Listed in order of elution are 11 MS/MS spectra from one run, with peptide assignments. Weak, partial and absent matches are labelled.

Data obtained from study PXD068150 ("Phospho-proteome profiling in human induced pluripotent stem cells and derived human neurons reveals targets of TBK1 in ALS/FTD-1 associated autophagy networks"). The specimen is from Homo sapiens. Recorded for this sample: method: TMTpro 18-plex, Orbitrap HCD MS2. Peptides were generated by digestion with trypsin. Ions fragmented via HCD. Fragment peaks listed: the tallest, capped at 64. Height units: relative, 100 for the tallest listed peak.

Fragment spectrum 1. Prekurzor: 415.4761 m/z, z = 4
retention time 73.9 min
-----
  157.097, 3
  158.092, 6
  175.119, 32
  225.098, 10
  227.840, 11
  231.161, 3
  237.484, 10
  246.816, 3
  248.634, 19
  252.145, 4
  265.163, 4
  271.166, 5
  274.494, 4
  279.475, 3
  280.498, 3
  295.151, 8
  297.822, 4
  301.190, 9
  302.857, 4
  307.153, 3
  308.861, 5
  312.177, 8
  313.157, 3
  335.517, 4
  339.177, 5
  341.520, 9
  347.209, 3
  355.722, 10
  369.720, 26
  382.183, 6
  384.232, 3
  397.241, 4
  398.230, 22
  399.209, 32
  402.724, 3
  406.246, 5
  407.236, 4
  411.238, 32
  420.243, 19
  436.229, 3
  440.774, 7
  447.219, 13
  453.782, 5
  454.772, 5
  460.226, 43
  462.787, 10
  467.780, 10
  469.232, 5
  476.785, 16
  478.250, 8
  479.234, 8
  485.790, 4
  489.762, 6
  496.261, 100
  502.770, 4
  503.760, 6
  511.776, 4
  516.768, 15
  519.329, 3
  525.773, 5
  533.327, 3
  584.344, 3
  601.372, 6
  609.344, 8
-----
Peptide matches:
* [TMTpro]-RAS[Phospho]HTLLPSHR: secure, 98%
Theoretical neutral mass: 1657.8738 Da; From protein: Apoptotic chromatin condensation inducer in the nucleus (ACIN1, Q9UKV3); Protein positions: 559-569; Organism: Homo sapiens
Ions assigned:
  175.119 y1
  312.177 y2
  399.209 y3
  496.261 y4
  248.634 y4++
  609.344 y5
  231.161 b1++
  279.475 b4+++
  469.232 b5++
  313.157 b5+++
  525.773 b6++
  158.092 y1-NH3
  295.151 y2-NH3
  382.183 y3-NH3
  478.250 y4-H2O
  479.234 y4-NH3
  601.372 b3-H3PO4
  301.190 b3-H3PO4++
  369.720 b4-H3PO4++
  420.243 b5-H3PO4++
  460.226 b5-H2O++
  476.785 b6-H3PO4++
  516.768 b6-H2O++
  533.327 b7-H3PO4++
  225.098 int SH

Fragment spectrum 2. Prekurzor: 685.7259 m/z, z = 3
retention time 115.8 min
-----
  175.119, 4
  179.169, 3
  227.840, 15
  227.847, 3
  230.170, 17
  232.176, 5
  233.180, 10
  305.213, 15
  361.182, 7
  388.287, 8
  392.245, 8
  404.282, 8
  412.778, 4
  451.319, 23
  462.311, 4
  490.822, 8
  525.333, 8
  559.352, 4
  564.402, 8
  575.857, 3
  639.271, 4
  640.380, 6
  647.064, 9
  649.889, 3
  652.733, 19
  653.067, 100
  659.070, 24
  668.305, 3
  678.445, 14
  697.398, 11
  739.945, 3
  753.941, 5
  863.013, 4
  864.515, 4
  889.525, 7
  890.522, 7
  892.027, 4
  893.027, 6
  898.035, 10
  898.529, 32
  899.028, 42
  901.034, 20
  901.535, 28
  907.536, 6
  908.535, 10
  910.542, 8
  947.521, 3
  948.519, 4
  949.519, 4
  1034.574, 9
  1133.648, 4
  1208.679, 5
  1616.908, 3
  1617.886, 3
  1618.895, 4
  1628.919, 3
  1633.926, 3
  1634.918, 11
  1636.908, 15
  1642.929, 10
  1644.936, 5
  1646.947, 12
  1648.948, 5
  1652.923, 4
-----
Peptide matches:
* [TMTpro]-SK[TMTpro]VGS[Phospho]TENIK[TMTpro]: secure, 98%
Theoretical neutral mass: 2054.1595 Da; From protein: Microtubule-associated protein 4 (MAP4, P27816); Protein positions: 937-946; Organism: Homo sapiens
Ions assigned:
  451.319 y1
  564.402 y2
  678.445 y3
  908.535 y5
  392.245 b1
  412.778 b2++
  462.311 b3++
  490.822 b4++
  890.522 y5-H2O
  1034.574 y7-H3PO4
  1133.648 y8-H3PO4
  525.333 b5-H3PO4++
  575.857 b6-H3PO4++
  640.380 b7-H3PO4++
  697.398 b8-H3PO4++
  753.941 b9-H3PO4++
  653.067 prec-H3PO4+++
  305.213 intact tag

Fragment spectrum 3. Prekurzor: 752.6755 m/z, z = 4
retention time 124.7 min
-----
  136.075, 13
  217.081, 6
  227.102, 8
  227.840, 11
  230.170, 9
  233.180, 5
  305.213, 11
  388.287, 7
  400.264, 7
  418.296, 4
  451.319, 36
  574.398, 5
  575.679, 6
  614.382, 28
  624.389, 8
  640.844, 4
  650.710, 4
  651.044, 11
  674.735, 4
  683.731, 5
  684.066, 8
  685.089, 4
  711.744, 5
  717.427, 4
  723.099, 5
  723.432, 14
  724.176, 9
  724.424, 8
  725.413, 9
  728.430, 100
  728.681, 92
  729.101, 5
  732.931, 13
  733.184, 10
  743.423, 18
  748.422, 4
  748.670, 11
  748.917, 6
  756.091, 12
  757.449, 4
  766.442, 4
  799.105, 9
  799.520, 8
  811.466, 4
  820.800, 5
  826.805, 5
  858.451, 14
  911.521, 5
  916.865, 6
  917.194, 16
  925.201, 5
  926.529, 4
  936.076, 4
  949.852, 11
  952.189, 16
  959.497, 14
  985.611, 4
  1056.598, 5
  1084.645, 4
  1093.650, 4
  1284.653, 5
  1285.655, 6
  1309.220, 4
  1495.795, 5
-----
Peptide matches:
* [TMTpro]-IRRS[Phospho]PSK[TMTpro]PLPEVTDEYK[TMTpro]: secure, 98%
Theoretical neutral mass: 3006.6725 Da; From protein: Lupus La protein (SSB, P05455); Protein positions: 89-105; Organism: Homo sapiens
Ions assigned:
  451.319 y1
  614.382 y2
  743.423 y3
  858.451 y4
  959.497 y5
  1284.653 y8
  418.296 b1
  574.398 b2
  757.449 b7++
  650.710 b11+++
  683.731 b12+++
  725.413 y3-H2O
  799.520 b4-H3PO4
  400.264 b4-H3PO4++
  748.422 prec-NH3++++
  136.075 Y immonium
  305.213 intact tag
  684.066 b12+++ 13C
  748.670 prec-NH3++++ 13C
  748.917 prec-NH3++++ 13C2
  1285.655 y8 13C

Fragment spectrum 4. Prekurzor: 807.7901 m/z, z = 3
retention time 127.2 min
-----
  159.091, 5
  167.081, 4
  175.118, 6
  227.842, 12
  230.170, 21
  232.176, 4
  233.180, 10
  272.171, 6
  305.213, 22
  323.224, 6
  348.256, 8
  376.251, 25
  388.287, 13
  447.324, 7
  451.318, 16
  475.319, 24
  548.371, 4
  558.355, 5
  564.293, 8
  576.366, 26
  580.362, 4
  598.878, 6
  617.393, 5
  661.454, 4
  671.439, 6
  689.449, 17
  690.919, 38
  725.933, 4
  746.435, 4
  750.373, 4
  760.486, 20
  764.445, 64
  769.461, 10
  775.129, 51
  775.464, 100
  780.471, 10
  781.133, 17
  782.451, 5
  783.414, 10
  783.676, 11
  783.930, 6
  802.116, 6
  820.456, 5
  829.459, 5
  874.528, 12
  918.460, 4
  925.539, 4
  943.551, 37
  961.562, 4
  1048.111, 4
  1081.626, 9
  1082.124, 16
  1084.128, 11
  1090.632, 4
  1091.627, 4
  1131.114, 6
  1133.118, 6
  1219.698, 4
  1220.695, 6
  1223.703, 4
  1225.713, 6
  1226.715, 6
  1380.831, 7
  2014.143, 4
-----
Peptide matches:
* [TMTpro]-AVTIANS[Phospho]PSK[TMTpro]PSEK[TMTpro]: secure, 99%
Theoretical neutral mass: 2420.3498 Da; From protein: Serum response factor-binding protein 1 (SRFBP1, Q8NEF9); Protein positions: 197-210; Organism: Homo sapiens
Ions assigned:
  451.318 y1
  580.362 y2
  764.445 y4
  598.878 y5++
  1380.831 y7
  690.919 y7++
  376.251 b1
  475.319 b2
  576.366 b3
  689.449 b4
  760.486 b5
  874.528 b6
  829.459 b10++
  746.435 y4-H2O
  782.451 y9-H3PO4++
  558.355 b3-H2O
  671.439 b4-H2O
  943.551 b7-H3PO4
  780.471 b10-H3PO4++
  820.456 b10-H2O++
  348.256 a1
  447.324 a2
  548.371 a3
  661.454 a4
  775.129 prec-H3PO4+++
  802.116 prec-NH3+++
  617.393 int PSK[TMTpro]
  305.213 intact tag
  775.464 prec-H3PO4+++ 13C

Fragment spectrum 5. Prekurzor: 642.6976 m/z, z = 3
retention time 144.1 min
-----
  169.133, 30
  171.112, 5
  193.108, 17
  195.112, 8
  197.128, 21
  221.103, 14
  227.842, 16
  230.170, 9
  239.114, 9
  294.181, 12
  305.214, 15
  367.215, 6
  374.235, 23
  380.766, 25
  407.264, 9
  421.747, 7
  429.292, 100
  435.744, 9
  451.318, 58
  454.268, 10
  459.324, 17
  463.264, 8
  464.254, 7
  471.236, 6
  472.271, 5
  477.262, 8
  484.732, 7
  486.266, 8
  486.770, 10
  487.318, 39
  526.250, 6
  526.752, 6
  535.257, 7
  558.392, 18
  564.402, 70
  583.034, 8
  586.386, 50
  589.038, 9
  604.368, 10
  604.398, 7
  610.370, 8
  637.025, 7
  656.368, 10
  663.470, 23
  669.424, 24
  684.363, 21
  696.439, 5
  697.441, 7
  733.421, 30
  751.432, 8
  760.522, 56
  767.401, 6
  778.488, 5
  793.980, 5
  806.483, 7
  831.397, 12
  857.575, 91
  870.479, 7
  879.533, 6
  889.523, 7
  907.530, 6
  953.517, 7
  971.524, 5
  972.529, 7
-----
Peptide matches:
* [TMTpro]-S[Phospho]LVM[Oxidation]HTPPVLK[TMTpro]: secure, 99%
Theoretical neutral mass: 1925.0707 Da; From protein: Proliferation marker protein Ki-67 (MKI67, P46013); Protein positions: 538-548; Organism: Homo sapiens
Ions assigned:
  451.318 y1
  564.402 y2
  663.470 y3
  760.522 y4
  380.766 y4++
  857.575 y5
  429.292 y5++
  684.363 b3
  831.397 b4
  484.732 b5++
  535.257 b6++
  487.318 b2-H3PO4
  586.386 b3-H3PO4
  733.421 b4-H3PO4
  767.401 b4-CH4SO
  870.479 b5-H3PO4
  435.744 b5-H3PO4++
  971.524 b6-H3PO4
  486.266 b6-H3PO4++
  526.250 b6-H2O++
  656.368 a3
  637.025 prec-NH3+++
  169.133 int PV-CO
  195.112 int PP
  197.128 int PV
  221.103 int HT-H2O
  239.114 int HT
  294.181 int PPV
  407.264 int PPVL
  305.214 intact tag
  486.770 b6-H3PO4++ 13C
  526.752 b6-H2O++ 13C

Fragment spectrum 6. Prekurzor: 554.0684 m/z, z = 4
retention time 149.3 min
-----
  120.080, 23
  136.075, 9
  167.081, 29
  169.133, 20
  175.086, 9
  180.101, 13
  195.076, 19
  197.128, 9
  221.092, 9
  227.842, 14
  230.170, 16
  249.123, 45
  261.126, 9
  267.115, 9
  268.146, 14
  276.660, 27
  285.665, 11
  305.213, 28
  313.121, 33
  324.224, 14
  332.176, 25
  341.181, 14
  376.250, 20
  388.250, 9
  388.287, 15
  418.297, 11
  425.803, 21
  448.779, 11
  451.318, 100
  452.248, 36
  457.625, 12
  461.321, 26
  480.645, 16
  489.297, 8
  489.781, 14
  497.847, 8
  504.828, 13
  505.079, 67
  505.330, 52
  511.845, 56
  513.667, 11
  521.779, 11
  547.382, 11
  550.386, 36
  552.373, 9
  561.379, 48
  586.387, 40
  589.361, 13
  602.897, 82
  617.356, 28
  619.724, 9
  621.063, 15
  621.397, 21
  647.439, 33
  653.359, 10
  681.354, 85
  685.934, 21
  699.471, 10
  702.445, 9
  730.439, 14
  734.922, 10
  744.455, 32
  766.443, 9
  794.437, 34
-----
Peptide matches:
* [TMTpro]-LK[TMTpro]ATVT[Phospho]PS[Phospho]PVK[TMTpro]: secure, 98%
Theoretical neutral mass: 2212.2455 Da; From protein: Nuclear ubiquitous casein and cyclin-dependent kinase substrate 1 (NUCKS1, Q9H1E3); Protein positions: 174-184; Organism: Homo sapiens
Ions assigned:
  451.318 y1
  550.386 y2
  647.439 y3
  324.224 y3++
  418.297 b1
  425.803 b2++
  461.321 b3++
  511.845 b4++
  561.379 b5++
  552.373 b5-H2O++
  602.897 b6-H3PO4++
  734.922 b8-H3PO4++
  305.213 intact tag

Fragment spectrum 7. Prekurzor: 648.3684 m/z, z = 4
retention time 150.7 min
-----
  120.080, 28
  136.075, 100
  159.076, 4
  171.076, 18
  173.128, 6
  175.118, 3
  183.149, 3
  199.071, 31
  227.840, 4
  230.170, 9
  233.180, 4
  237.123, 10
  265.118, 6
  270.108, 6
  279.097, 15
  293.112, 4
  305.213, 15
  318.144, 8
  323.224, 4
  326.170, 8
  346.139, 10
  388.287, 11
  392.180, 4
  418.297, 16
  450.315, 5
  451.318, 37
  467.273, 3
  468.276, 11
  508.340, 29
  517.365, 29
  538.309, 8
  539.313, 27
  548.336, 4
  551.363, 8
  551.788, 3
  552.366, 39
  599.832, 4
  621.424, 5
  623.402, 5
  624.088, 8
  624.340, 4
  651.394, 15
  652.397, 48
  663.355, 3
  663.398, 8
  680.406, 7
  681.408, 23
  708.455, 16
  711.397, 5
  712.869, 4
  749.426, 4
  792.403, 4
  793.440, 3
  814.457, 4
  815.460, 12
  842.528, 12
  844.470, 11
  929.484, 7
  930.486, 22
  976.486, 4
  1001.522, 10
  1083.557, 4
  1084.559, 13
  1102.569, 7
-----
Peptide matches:
* [TMTpro]-LVPLDYGEDDK[TMTpro]NATK[TMTpro]: secure, 99%
Theoretical neutral mass: 2589.4472 Da; From protein: RNA-binding protein 25 (RBM25, P49756); Protein positions: 712-726; Organism: Homo sapiens
Ions assigned:
  451.318 y1
  552.366 y2
  623.402 y3
  467.273 y7+++
  793.440 y9++
  418.297 b1
  517.365 b2
  842.528 b5
  326.170 int PLD
  392.180 int LDY
  792.403 int EDDK[TMTpro]
  136.075 Y immonium
  305.213 intact tag
Probably co-isolated: [TMTpro]-YALYDATYETK[TMTpro] (3+), giving b2 539.313, b3 652.397, y3 681.408, b4 815.460, y4 844.470, b5 930.486, b6 1001.522, b7 1102.569

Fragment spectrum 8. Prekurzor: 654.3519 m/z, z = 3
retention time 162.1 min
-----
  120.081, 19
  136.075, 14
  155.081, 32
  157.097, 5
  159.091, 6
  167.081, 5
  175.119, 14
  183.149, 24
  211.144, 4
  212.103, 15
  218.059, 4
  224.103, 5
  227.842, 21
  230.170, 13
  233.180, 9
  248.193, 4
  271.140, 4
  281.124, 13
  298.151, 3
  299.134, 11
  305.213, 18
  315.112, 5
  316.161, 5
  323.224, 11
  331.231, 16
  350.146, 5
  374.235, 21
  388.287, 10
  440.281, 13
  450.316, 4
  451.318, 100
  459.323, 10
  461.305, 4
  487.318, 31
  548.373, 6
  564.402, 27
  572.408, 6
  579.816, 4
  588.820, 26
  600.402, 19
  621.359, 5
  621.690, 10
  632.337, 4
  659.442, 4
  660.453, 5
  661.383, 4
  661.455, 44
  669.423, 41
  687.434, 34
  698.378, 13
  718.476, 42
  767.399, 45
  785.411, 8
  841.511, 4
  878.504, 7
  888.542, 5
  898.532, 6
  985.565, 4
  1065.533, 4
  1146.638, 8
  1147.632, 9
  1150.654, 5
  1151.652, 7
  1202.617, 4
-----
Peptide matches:
* [TMTpro]-S[Phospho]ILSPGGSC[Carbamidomethyl]GPIK[TMTpro]: secure, 99%
Theoretical neutral mass: 1960.0350 Da; From protein: General transcription factor II-I (GTF2I, P78347); Protein positions: 207-219; Organism: Homo sapiens
Ions assigned:
  451.318 y1
  564.402 y2
  661.455 y3
  331.231 y3++
  718.476 y4
  878.504 y5
  588.820 y9++
  632.337 y10++
  698.378 b3
  785.411 b4
  579.816 y9-H2O++
  487.318 b2-H3PO4
  600.402 b3-H3PO4
  687.434 b4-H3PO4
  767.399 b4-H2O
  841.511 b6-H3PO4
  898.532 b7-H3PO4
  985.565 b8-H3PO4
  1065.533 b8-H2O
  1202.617 b10-H3PO4
  621.690 prec-H3PO4+++
  155.081 int PG
  183.149 int PI-CO
  211.144 int PI
  212.103 int PGG
  218.059 int C[Carbamidomethyl]G
  299.134 int SPGG
  315.112 int C[Carbamidomethyl]GP
  305.213 intact tag

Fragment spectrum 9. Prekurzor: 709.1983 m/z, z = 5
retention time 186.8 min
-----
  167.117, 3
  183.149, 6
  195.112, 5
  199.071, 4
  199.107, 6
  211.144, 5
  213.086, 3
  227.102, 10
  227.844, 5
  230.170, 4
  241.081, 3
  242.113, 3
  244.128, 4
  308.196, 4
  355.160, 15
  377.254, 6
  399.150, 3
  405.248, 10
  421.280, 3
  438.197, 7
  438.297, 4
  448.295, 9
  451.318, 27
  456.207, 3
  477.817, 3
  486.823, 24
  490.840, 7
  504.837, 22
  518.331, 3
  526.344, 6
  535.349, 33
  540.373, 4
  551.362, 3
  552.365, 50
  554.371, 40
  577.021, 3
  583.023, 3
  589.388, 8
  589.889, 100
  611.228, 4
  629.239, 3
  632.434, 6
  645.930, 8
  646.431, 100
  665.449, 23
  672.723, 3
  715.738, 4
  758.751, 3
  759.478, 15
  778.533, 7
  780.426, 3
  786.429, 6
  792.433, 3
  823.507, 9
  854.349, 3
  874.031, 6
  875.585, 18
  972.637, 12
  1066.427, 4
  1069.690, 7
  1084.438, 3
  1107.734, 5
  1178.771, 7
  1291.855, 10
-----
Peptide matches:
* [TMTpro]-K[TMTpro]ASLVALPEQTASEEET[Phospho]PPPLLTK[TMTpro]: favoured, 70%
* [TMTpro]-K[TMTpro]ASLVALPEQTAS[Phospho]EEETPPPLLTK[TMTpro]: outside chance, 25%
From protein: Apoptotic chromatin condensation inducer in the nucleus (ACIN1, Q9UKV3); Protein positions: 398-421; Organism: Homo sapiens
Ions assigned, taking the likeliest candidate:
  451.318 y1
  552.365 y2
  665.449 y3
  778.533 y4
  875.585 y5
  438.297 y5++
  972.637 y6
  486.823 y6++
  1069.690 y7
  535.349 y7++
  448.295 b3++
  504.837 b4++
  1107.734 b5
  554.371 b5++
  1178.771 b6
  589.889 b6++
  1291.855 b7
  646.431 b7++
  759.478 b9++
  823.507 b10++
  874.031 b11++
  477.817 y6-H2O++
  526.344 y7-H2O++
  167.117 int PP-CO
  183.149 int LP-CO
  195.112 int PP
  199.107 int PE-CO
  211.144 int LP
  227.102 int PE
  308.196 int PPL
  355.160 int PEQ
  405.248 int PPPL
  421.280 int PPLL
  456.207 int PEQT
  518.331 int PPPLL

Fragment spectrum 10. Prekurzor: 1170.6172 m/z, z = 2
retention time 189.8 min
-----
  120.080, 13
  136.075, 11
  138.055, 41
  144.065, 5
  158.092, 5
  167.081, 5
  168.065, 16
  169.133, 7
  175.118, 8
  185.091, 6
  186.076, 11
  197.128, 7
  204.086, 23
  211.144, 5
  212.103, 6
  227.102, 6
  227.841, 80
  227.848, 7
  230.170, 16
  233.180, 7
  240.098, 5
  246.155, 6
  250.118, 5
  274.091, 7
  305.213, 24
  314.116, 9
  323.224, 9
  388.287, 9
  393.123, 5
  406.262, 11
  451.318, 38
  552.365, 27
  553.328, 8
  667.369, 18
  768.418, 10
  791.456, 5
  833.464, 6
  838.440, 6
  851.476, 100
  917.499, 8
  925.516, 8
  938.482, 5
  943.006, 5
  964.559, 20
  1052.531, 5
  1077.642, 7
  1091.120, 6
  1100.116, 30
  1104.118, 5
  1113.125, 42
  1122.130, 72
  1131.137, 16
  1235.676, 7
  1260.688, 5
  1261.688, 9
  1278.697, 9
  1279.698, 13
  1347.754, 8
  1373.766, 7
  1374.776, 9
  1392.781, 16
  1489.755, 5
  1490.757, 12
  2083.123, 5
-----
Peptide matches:
* [TMTpro]-TFNTS[Phospho]TGGLLLPSDTK[TMTpro]: favoured, 80%
* [TMTpro]-TFNTST[Phospho]GGLLLPSDTK[TMTpro]: outside chance, 15%
From protein: X-ray repair cross-complementing protein 6 (XRCC6, P12956); Protein positions: 302-317; Organism: Homo sapiens
Ions assigned, taking the likeliest candidate:
  451.318 y1
  552.365 y2
  851.476 y5
  964.559 y6
  1077.642 y7
  406.262 b1
  553.328 b2
  667.369 b3
  768.418 b4
  1489.755 b11
  833.464 y5-H2O
  938.482 b6-H3PO4
  1052.531 b8-H3PO4
  1278.697 b10-H3PO4
  120.080 F immonium
  305.213 intact tag
  1279.698 b10-H3PO4 13C

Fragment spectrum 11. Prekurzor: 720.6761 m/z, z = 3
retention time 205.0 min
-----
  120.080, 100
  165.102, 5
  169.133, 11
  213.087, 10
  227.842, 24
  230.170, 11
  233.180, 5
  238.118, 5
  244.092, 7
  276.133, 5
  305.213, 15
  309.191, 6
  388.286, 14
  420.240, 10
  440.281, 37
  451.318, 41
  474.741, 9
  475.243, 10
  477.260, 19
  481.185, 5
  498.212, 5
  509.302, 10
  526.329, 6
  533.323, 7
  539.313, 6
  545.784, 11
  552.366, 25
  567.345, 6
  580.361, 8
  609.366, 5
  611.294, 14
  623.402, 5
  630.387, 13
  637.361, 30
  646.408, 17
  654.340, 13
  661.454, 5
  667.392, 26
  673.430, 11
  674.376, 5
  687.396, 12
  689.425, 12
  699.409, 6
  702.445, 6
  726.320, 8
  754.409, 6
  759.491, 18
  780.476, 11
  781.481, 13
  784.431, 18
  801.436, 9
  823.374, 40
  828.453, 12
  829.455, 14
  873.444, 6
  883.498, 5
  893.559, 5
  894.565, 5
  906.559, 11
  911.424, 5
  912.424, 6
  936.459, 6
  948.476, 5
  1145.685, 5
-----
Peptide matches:
* [TMTpro]-GFQFVS[Phospho]SSLPDIC[Carbamidomethyl]YR: uncertain, 40%
* [TMTpro]-GFQFVSS[Phospho]SLPDIC[Carbamidomethyl]YR: outside chance, 30%
* [TMTpro]-GFQFVSSS[Phospho]LPDIC[Carbamidomethyl]YR: outside chance, 25%
From protein: CCHC-type zinc finger nucleic acid binding protein (CNBP, P62633); Protein positions: 42-56; Organism: Homo sapiens
Ions assigned, taking the likeliest candidate:
  498.212 y3
  611.294 y4
  726.320 y5
  823.374 y6
  936.459 y7
  509.302 b2
  637.361 b3
  784.431 b4
  883.498 b5
  481.185 y3-NH3
  609.366 a3
  120.080 F immonium
  305.213 intact tag
Probably co-isolated: [TMTpro]-DGPLNM[Oxidation]ILDDGGDLTNLIHTK[TMTpro] (4+), giving y1 451.318, b2 477.260, y2 552.366, b4 687.396, y3 689.425, b5 801.436, b6 948.476